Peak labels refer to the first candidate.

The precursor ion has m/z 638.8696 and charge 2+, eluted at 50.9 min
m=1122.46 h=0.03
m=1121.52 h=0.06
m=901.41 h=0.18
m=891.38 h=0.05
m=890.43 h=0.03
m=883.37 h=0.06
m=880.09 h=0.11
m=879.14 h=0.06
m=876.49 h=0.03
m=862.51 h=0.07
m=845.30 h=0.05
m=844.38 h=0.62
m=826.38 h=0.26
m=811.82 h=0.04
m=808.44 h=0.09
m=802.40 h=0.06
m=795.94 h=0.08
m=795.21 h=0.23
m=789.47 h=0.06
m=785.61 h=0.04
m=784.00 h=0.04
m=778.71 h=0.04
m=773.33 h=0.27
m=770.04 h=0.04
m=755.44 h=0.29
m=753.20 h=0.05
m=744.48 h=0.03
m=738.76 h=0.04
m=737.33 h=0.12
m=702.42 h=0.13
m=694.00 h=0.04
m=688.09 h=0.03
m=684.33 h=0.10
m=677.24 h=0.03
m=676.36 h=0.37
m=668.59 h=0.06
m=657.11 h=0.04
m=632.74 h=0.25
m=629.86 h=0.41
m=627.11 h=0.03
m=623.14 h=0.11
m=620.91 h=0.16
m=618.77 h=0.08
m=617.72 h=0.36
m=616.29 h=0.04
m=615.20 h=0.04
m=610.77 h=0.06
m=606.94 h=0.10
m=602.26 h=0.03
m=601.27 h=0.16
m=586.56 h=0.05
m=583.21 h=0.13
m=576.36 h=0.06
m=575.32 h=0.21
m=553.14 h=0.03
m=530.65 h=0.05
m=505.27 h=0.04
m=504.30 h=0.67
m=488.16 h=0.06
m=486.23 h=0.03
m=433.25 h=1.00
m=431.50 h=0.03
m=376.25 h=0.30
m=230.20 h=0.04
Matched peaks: y1 (376.25) | y2 (433.25) | y3 (504.30) | y4 (575.32) | y5 (676.36) | y6 (789.47) | y7 (890.43) | b5 (488.16) | b6 (601.27) | b7 (702.42) | b8 (773.33) | b9 (844.38) | b10 (901.41) | y3-18 (486.23) | b6-18 (583.21) | b7-18 (684.33) | b8-18 (755.44) | b9-18 (826.38) | b10-18 (883.37) | prec-18^2 (629.86) | y3+i (505.27) | y4+i (576.36) | b6+i (602.26) | y5+i (677.24) | b9+i (845.30)
Plausible peptides:
1) SEVATLTAAGK[+229.1629] (prob. 99%)
Calculated mass: 1275.7237 Da | Explained intensity: 66% | Bond coverage: 7 of 10 | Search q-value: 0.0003 | From protein: ATP synthase F(1) complex subunit gamma, mitochondrial (ATP5F1C, P36542) | Measured neutral mass: 1275.725 Da | Residues whose order the peaks leave open: S1-A4

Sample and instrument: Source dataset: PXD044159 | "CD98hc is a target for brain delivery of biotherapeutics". The sample was sourced from Homo sapiens. Protease used: trypsin. These are CID spectra acquired on Orbitrap Fusion. Fragment m/z values are accurate only to about 0.5.